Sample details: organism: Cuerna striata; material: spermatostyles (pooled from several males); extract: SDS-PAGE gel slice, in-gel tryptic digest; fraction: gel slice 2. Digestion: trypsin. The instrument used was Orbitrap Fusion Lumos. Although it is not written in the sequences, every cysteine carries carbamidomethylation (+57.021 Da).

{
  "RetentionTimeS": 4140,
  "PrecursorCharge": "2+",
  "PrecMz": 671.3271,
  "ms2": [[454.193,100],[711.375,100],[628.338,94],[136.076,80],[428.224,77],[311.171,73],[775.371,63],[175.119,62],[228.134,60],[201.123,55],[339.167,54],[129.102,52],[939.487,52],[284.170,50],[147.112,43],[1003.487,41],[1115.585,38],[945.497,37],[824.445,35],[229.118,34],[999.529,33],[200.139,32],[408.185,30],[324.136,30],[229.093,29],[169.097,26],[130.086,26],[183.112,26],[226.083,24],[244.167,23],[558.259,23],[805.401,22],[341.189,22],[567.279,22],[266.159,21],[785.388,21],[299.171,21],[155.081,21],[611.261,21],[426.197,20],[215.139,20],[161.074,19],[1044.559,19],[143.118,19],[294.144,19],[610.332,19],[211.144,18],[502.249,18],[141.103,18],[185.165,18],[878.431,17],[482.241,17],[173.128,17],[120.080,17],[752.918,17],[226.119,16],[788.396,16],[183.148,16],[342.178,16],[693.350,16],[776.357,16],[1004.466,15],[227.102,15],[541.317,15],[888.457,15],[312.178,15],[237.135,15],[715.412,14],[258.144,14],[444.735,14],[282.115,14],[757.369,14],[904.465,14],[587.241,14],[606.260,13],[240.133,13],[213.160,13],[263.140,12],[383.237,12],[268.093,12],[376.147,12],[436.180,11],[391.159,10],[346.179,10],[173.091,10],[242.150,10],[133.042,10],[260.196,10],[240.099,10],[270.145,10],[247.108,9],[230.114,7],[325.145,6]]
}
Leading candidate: [-17.0265]-QNIDLM[+15.9949]SISGHK
Estimated confidence: 99%
Other possibilities: none close
Mods: cyclisation to pyroglutamate on the N-terminus and oxidation on M6
Chemical formula: C56H92N16O20S
Monoisotopic mass: 1340.6395 Da
Error: +0.1 ppm
Share of listed intensity explained: 44%
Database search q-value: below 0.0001
Precursor neutral mass: 1340.640 Da
Residues the ladder does not order: Q1-N2
Fragment ions: y(1) = 147.11 | y(2) = 284.17 | y(3) = 341.19 | y(4) = 428.22 | y(5) = 541.32 | y(6) = 628.34 | y(7) = 775.37 | y(8) = 888.46 | y(8)(2+) = 444.74 | y(9) = 1003.49 | y(9)(2+) = 502.25 | b(2) = 226.08 | b(3) = 339.17 | b(4) = 454.19 | b(5) = 567.28 | y(1)-H2O = 129.10 | y(1)-NH3 = 130.09 | y(2)-H2O = 266.16 | y(6)-H2O = 610.33 | y(7)-CH4SO = 711.38 | y(7)-H2O = 757.37 | y(9)-CH4SO = 939.49 | b(4)-H2O = 436.18 | a(3) = 311.17 | a(4) = 426.20 | int. ISG-H2O = 240.13 | int. ISG = 258.14